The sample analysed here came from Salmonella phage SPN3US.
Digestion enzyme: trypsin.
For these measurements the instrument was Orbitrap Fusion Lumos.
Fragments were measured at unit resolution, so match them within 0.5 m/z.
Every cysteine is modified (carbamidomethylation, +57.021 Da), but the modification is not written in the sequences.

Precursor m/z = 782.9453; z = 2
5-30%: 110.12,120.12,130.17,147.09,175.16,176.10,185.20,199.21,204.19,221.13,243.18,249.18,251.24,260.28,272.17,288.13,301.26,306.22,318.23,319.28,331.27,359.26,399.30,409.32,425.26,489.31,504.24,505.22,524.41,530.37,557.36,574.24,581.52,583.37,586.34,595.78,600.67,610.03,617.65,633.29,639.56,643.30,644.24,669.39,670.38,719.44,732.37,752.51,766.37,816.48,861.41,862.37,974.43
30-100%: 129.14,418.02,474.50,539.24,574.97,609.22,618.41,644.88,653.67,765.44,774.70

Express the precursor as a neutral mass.
1563.876 Da, the result of (m/z minus 1.00728) times 2.

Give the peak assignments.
[(147.09, "y1"), (260.28, "y2"), (331.27, "y3"), (489.31, "y5"), (618.41, "y6"), (583.37, "b5"), (474.50, "b8++"), (653.67, "b12++"), (243.18, "y2-NH3"), (816.48, "b7-H2O"), (129.14, "a1"), (418.02, "b7++ or y4"), (110.12, "immonium H")]

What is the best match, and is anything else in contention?
RLLAEHNLEASAIK 99%

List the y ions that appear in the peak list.
y1, y2, y3, y5 and y6.